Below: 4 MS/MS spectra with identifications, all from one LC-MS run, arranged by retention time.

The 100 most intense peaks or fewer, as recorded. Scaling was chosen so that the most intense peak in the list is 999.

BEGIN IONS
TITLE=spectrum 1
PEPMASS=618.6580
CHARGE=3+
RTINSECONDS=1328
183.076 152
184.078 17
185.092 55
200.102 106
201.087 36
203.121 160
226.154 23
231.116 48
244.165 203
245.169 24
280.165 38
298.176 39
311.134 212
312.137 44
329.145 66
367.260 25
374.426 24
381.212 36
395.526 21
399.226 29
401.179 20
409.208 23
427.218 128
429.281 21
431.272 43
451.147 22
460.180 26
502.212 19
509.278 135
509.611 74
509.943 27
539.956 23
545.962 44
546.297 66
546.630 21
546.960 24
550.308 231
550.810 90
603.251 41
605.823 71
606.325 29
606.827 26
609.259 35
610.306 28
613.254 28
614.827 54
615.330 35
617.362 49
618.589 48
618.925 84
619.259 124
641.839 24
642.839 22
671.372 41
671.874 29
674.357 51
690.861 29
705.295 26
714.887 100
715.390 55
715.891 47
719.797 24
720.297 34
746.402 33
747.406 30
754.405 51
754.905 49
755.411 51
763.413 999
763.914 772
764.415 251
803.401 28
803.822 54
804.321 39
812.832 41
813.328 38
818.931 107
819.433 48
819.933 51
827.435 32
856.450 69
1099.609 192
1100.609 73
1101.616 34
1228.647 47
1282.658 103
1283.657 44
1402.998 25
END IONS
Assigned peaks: 763.41 = y14 2+; 763.91 = y14 2+ iso1; 764.42 = y14 2+ iso2; 550.31 = y10 2+; 311.13 = b3-H2O; 244.17 = y2; 1099.61 = y10; 183.08 = b2-H2O; 509.28 = y14 3+; 427.22 = int PSIE; 818.93 = y15-NH3 2+; 200.10 = int AQ; 714.89 = y13 2+; 550.81 = y10 2+ iso1; 509.61 = y14 3+ iso1; 1100.61 = y10 iso1; 605.82 = y11-H2O 2+; 329.15 = b3; 185.09 = int PS; 715.39 = y13 2+ iso1; 614.83 = y11 2+; 755.41 = y14-H2O 2+ iso2; 754.41 = y14-H2O 2+; 819.93 = y15-NH3 2+ iso2; 754.91 = y14-H2O 2+ iso1; 819.43 = y15-NH3 2+ iso1; 1228.65 = y11; 715.89 = y13 2+ iso2; 312.14 = b3-H2O iso1; 671.37 = y12 2+; 298.18 = int PSI; 280.17 = int PSI-H2O; 201.09 = b2; 615.33 = y11 2+ iso1; 1101.62 = y10 iso2; 746.40 = y7; 827.44 = y15 2+; 747.41 = y7 iso1; 606.33 = y11-H2O 2+ iso1; 671.87 = y12 2+ iso1; 610.31 = b11-H2O 2+; 509.94 = y14 3+ iso2; 606.83 = y11-H2O 2+ iso2; 245.17 = y2 iso1; 226.15 = y2-H2O; 429.28 = y4; 184.08 = b2-H2O iso1
Putative peptide: EAQPSIEPQKESTGKPK 0.99
Mods: none
Cleavages seen: 9 of 16
Precursor neutral mass: 1852.952 Da

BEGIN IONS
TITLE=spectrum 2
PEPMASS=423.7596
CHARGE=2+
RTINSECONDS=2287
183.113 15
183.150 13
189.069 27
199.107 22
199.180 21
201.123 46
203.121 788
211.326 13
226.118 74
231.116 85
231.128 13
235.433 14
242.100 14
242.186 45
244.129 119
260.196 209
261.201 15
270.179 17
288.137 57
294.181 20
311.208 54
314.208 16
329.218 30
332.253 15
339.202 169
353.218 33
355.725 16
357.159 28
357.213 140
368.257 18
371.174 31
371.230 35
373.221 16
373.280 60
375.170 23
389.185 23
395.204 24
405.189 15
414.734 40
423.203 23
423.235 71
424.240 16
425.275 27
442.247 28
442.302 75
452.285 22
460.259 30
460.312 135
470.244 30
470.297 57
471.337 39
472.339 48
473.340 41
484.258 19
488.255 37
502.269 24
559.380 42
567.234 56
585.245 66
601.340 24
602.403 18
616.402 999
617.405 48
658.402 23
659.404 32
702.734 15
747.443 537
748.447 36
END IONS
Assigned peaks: 616.40 = y6; 203.12 = a2; 747.44 = y7; 260.20 = y2; 357.21 = int GVSL; 460.31 = y4; 244.13 = int GVS; 231.12 = b2; 442.30 = y4-H2O; 226.12 = int GVS-H2O; 373.28 = y3; 288.14 = b3; 617.41 = y6 iso1; 201.12 = int SL; 242.19 = y2-H2O; 559.38 = y5; 748.45 = y7 iso1; 189.07 = int MG; 375.17 = int MGVS; 314.21 = int SLL; 183.11 = int SL-H2O; 261.20 = y2 iso1
Putative peptide: VMGVSLLK 0.99
Mods: none
Cleavages seen: 6 of 7
Precursor neutral mass: 845.505 Da

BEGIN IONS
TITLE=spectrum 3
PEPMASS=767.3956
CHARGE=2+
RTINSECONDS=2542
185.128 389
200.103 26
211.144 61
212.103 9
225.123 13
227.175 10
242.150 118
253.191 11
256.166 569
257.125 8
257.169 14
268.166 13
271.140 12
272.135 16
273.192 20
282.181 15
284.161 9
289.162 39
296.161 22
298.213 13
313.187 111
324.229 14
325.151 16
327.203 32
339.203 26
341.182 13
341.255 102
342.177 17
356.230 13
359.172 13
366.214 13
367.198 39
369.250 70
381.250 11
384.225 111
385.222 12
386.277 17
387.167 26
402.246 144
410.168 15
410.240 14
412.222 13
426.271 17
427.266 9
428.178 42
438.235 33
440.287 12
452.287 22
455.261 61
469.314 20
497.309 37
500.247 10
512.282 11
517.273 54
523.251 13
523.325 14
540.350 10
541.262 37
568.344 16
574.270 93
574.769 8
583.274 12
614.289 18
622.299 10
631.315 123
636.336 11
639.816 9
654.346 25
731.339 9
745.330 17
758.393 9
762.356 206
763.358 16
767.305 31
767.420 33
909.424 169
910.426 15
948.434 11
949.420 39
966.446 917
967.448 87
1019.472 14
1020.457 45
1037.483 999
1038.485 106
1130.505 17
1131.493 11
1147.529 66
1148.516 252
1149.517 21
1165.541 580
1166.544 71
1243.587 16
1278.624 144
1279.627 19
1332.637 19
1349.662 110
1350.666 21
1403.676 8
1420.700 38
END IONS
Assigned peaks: 1037.48 = y9; 966.45 = y8; 1165.54 = y10; 256.17 = b3; 185.13 = b2; 1148.52 = y10-NH3; 762.36 = y6; 909.42 = y7; 402.25 = y3; 1278.62 = y11; 631.32 = y5; 242.15 = int LQ; 313.19 = int ALQ; 384.23 = int AALQ; 1349.66 = y12; 1038.49 = y9 iso1; 341.26 = a4; 574.27 = y10-H2O 2+; 967.45 = y8 iso1; 1166.54 = y10 iso1; 369.25 = b4; 1147.53 = y10-H2O; 517.27 = y4; 1020.46 = y9-NH3; 289.16 = y2; 949.42 = y8-NH3; 1420.70 = y13; 497.31 = b5; 200.10 = int QA; 1149.52 = y10-NH3 iso1; 1350.67 = y12 iso1; 469.31 = a5; 1279.63 = y11 iso1; 1332.64 = y12-NH3; 614.29 = y5-NH3; 745.33 = y6-NH3; 568.34 = b6; 763.36 = y6 iso1; 272.14 = y2-NH3; 910.43 = y7 iso1; 257.17 = b3 iso1; 1019.47 = y9-H2O; 385.22 = y3-NH3; 583.27 = y10 2+; 948.43 = y8-H2O; 500.25 = y4-NH3; 540.35 = a6; 758.39 = precursor-H2O 2+; 639.82 = y11 2+; 257.13 = int QAG; 1403.68 = y13-NH3; 574.77 = y10-H2O 2+ iso1
Putative peptide: IAALQAGFMNDLNR 0.99
Mods: none
Cleavages seen: 12 of 13
Precursor neutral mass: 1532.777 Da

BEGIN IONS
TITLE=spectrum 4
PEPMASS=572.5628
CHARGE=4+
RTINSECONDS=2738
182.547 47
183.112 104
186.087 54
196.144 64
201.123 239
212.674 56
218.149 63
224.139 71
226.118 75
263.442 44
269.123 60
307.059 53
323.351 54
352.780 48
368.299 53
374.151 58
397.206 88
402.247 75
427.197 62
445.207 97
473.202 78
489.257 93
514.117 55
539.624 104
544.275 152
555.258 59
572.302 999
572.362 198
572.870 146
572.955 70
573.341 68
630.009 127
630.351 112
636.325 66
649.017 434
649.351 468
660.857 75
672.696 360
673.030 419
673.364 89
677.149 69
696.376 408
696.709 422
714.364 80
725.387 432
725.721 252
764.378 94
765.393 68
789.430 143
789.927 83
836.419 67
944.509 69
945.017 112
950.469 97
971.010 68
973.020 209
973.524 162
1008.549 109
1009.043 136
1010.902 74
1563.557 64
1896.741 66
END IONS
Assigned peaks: 649.35 = y17 3+ iso1; 649.02 = y17 3+; 725.39 = y20 3+; 696.71 = y19 3+ iso1; 673.03 = y18 3+ iso1; 696.38 = y19 3+; 672.70 = y18 3+; 725.72 = y20 3+ iso1; 201.12 = b2; 973.02 = y17 2+; 973.52 = y17 2+ iso1; 789.43 = y13 2+; 1009.04 = y18 2+ iso1; 630.01 = y16 3+; 945.02 = y16 2+ iso1; 1008.55 = y18 2+; 183.11 = b2-H2O; 673.36 = y18 3+ iso2; 789.93 = y13 2+ iso1; 226.12 = int AGP; 660.86 = y11 2+; 944.51 = y16 2+; 218.15 = y2; 269.12 = int GPN
Putative peptide: LSAAGPNVEKELEGLREYLAK 0.90
Mods: none
Cleavages seen: 8 of 20
Precursor neutral mass: 2286.222 Da

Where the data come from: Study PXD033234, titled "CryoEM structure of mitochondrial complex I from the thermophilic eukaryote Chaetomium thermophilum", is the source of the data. The analysed material came from Thermochaetoides thermophila. Sample conditions: material: purified mitochondrial complex I. Digestion was done with trypsin. Instrument and fragmentation method: Orbitrap Fusion Lumos, HCD.